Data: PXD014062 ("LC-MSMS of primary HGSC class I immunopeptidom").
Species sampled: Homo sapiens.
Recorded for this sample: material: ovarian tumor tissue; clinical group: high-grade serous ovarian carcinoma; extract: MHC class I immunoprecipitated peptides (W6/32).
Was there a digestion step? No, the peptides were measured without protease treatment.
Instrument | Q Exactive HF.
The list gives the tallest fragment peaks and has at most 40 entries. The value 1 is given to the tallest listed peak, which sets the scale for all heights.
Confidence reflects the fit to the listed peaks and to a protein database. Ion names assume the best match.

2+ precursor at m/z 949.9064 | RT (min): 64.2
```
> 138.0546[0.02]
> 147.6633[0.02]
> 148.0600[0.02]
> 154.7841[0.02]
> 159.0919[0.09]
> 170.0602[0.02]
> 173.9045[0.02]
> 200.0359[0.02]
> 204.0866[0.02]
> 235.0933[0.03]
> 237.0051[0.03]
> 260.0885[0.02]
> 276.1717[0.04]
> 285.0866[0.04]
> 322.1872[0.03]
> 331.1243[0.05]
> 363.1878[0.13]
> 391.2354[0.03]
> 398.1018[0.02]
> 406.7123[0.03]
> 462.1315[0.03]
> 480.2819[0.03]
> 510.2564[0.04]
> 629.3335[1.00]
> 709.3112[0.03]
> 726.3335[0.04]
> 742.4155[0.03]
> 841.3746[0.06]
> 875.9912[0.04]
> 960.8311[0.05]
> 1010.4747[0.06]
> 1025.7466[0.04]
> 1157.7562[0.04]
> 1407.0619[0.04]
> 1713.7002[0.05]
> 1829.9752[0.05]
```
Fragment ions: 148.0600 -> y1, 235.0933 -> y2, 363.1878 -> y3, 510.2564 -> y4, 726.3335 -> y6, 1010.4747 -> y9, 709.3112 -> y6-NH3, 159.0919 -> immonium W
Likeliest peptide: WDTNDEQGLNSEFKSE (90%)
Modified residues: none
Chemical formula: C80H115N21O33
Precursor error: +0.9 ppm
Explained intensity: 19%
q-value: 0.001
Neutral mass: 1897.798 Da
Stretches of unproven order: W1-Q7, G8-N10, S11-E12